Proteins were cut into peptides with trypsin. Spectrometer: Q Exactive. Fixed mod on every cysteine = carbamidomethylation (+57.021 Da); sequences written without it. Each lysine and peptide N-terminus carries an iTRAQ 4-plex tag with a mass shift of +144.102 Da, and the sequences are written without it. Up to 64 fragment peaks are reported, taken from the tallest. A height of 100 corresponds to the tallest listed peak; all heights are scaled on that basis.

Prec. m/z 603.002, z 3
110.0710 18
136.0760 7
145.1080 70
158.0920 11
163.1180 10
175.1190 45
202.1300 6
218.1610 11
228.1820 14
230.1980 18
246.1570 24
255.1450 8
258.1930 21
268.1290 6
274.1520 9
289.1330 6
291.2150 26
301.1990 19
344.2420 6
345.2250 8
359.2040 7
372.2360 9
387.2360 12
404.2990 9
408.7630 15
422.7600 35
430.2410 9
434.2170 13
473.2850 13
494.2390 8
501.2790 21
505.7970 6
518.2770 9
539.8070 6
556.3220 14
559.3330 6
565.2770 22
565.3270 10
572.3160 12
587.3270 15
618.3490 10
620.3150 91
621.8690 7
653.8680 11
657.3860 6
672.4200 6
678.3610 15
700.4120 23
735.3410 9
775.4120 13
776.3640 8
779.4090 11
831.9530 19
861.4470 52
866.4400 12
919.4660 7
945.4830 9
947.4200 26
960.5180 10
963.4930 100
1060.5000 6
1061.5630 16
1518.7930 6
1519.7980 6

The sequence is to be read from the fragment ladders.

The uncharged mass of the precursor at m/z 603.002 (3+) is 1805.984 Da.

Starting from water plus a proton (19.018), the y series reads from the C-terminus:
y1 175.1190: +156.1012 = R
y? 494.2390: +319.1200 = an unresolved gap
y? 565.2770: +71.0380 = A
y? 678.3610: +113.0840 = L/I
y? 779.4090: +101.0480 = T
y? 866.4400: +87.0310 = S
y? 963.4930: +97.0530 = P
Final y -> MH+: 843.50 = an unresolved gap

b ions read from the N-terminal end; the starting point is a proton (1.007):
b1 258.1930: +257.1857 = L/I with the terminal +144.10
b2 372.2360: +114.0430 = N
b3 501.2790: +129.0430 = E
b4 572.3160: +71.0370 = A

Joining the ladders at b 572.3160 and y 963.4930: 272.19 = K(+144.10)

What the steps support is LNEAKPSTLA[319.1200]R; they leave the rest open. L stands for leucine or isoleucine, which have the same mass.

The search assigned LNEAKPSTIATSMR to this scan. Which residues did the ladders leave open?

Gap 319.1200 -> TSM (319.120)
Its calculated mass is 1805.991 Da, and the precursor gives 1805.984.

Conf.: high, 99%
Fragment ions:
  145.1080 intact tag
  158.0920 y1-NH3
  175.1190 y1
  230.1980 a1
  258.1930 b1
  289.1330 y2-NH3
  344.2420 a2
  372.2360 b2
  422.7600 b5++
  473.2850 a3
  494.2390 y4
  501.2790 b3
  505.7970 b7-H2O++
  556.3220 b8-H2O++
  565.2770 y5
  565.3270 b8++
  572.3160 b4
  587.3270 int(NEAK)
  618.3490 y10++
  621.8690 b9++
  653.8680 y11++
  657.3860 b10++
  678.3610 y6
  775.4120 y13++
  779.4090 y7
  866.4400 y8
  945.4830 y9-H2O
  963.4930 y9